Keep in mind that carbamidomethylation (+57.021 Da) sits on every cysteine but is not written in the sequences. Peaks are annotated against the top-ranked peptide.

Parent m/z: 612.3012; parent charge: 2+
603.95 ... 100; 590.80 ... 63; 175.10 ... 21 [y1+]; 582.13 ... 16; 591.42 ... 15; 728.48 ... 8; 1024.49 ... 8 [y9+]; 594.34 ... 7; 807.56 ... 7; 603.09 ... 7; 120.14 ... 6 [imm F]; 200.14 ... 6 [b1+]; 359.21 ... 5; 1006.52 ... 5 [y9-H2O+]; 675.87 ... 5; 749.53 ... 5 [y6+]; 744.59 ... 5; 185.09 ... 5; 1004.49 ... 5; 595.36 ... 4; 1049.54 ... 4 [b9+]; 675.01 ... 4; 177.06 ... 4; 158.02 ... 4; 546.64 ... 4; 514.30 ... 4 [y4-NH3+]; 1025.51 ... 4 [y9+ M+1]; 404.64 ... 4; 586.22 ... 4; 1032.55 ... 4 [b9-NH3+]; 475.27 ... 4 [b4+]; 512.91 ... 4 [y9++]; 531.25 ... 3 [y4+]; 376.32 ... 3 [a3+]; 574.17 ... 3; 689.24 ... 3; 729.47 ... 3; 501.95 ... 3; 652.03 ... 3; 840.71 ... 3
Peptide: (carb)-RGFASMNIER
Match probability: 80%
Not ruled out: something else (confidence 20%)
Measured neutral mass: 1222.588 Da

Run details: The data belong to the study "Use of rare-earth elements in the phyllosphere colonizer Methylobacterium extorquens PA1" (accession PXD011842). The origin of the sample is Methylorubrum extorquens PA1. Experimental condition: strain: PA1; material: bacterial cells; setting: in planta (Arabidopsis thaliana phyllosphere). Proteolysis was carried out with trypsin. For these measurements the instrument was Orbitrap Fusion and fragmentation was done by HCD. Fragments were measured at unit resolution, so match them within 0.5 m/z.